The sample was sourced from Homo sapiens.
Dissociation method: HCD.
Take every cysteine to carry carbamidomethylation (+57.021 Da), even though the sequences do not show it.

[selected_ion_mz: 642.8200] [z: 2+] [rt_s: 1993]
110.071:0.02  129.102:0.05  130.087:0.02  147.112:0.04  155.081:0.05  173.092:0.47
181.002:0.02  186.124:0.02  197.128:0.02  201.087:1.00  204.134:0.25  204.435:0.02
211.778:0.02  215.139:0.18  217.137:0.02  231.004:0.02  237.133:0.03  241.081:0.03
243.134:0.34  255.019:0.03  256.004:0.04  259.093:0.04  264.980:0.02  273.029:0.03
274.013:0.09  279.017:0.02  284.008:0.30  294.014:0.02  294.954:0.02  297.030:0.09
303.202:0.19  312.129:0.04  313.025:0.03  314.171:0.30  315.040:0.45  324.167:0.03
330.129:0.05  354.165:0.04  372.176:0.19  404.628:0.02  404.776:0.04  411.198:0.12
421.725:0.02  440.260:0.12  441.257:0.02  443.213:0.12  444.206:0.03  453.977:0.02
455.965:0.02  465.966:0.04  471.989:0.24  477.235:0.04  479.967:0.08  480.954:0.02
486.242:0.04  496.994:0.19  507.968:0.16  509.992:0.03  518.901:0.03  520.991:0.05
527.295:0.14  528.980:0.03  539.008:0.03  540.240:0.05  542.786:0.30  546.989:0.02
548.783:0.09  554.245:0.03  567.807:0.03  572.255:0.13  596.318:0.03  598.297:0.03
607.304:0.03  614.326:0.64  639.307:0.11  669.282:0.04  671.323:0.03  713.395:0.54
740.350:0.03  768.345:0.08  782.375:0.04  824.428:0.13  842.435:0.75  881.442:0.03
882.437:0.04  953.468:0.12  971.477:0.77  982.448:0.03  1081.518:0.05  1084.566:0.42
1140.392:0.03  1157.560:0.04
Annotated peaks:
* 201.087 = b2
* 971.477 = y9
* 842.435 = y8
* 614.326 = y6
* 713.395 = y7
* 173.092 = a2
* 1084.566 = y10
* 243.134 = EL internal
* 314.171 = b3
* 542.786 = y10++
* 204.134 = y2
* 303.202 = y3
* 372.176 = ELE internal
* 215.139 = EL-CO internal
* 527.295 = y5
* 572.255 = b5
* 824.428 = y8-H2O
* 953.468 = y9-H2O
* 440.260 = y4
* 411.198 = VSSH internal
* 443.213 = b4
* 1081.518 = b10
* 129.102 = y1-H2O
* 259.093 = EE internal
* 486.242 = y9++
* 354.165 = ELE-H2O internal
* 147.112 = y1
* 312.129 = SSH internal
* 477.235 = y9-H2O++
* 596.318 = y6-H2O
* 671.323 = b6
* 598.297 = y11-H2O++
* 324.167 = SHV internal
* 241.081 = EE-H2O internal
* 740.350 = b7-H2O
* 607.304 = y11++
* 237.133 = HV internal
* 982.448 = b9
* 554.245 = b5-H2O
* 421.725 = y8++
* 130.087 = y1-NH3
* 186.124 = y2-H2O
* 110.071 = imm H
Possible peptides: {"AELEEVSSHVGK": "90%"}
Modifications: none
Molecular formula: C54H89N15O21
Monoisotopic mass: 1283.6357 Da
Precursor mass error: -8.0 ppm
Share of listed intensity explained: 73%
Cleavages seen: 11 of 11
From protein: D-amino acid oxidase regulator (DAOA, P59103)
Protein's organism: Homo sapiens